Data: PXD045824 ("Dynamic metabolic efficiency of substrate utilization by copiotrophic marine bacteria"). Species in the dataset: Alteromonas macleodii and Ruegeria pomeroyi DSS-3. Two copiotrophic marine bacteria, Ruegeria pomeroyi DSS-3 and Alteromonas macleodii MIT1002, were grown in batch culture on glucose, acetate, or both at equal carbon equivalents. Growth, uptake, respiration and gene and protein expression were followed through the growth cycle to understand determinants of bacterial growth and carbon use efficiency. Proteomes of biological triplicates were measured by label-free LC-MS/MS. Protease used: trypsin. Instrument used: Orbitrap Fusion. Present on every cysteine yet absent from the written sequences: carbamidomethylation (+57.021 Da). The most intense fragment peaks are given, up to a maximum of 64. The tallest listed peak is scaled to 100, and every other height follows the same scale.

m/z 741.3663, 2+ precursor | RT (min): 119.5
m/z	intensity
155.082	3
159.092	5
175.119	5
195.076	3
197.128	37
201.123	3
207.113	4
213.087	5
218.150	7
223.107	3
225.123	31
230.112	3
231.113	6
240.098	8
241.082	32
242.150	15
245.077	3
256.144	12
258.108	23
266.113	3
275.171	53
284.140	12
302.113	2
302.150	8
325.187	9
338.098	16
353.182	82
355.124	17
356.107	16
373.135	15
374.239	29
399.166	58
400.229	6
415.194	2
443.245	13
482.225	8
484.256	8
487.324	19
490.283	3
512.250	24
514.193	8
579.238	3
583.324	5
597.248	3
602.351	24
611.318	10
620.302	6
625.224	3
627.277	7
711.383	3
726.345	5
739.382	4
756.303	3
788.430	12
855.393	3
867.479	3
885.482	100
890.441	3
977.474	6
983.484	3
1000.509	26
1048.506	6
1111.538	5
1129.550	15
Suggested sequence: (pyro)-QLQEDPWDLVGAK (secure)
Modified residues: cyclisation to pyroglutamate on the N-terminus | Elemental formula: C67H100N16O22 | Mass error: -1.2 ppm | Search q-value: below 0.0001 | Source protein: 30S ribosomal protein S1 (rpsA, Q5LVA0) | Position in protein: 265-277 | Protein's organism: Ruegeria pomeroyi | Neutral mass: 1480.718 Da
Explained peaks: 885.482 [y8]; 353.182 [b3]; 399.166 [internal DPW]; 275.171 [y3]; 197.128 [a2]; 225.123 [b2]; 374.239 [y4]; 1000.509 [y9]; 512.250 [internal PWDL]; 602.351 [y6]; 258.108 [internal QE]; 487.324 [y5]; 355.124 [internal QED-H2O]; 373.135 [internal QED]; 1129.550 [y10]; 242.150 [internal LQ]; 443.245 [y8++]; 788.430 [y7]; 284.140 [internal PW]; 256.144 [internal PW-CO]; 611.318 [internal PWDLV]; 325.187 [a3]; 482.225 [b4]; 514.193 [internal DPWD]; 240.098 [internal QE-H2O]; 218.150 [y2]; 620.302 [y11-H2O++]; 213.087 [internal DP]; 159.092 [imm(W)]; 1111.538 [y10-H2O]; 207.113 [b2-H2O]; 867.479 [y8-H2O]; 597.248 [b5]; 201.123 [y2-NH3]; 230.112 [internal QE-CO]; 245.077 [internal ED]; 983.484 [y9-NH3]; 579.238 [b5-H2O]; 302.113 [internal WD]; 415.194 [internal WDL]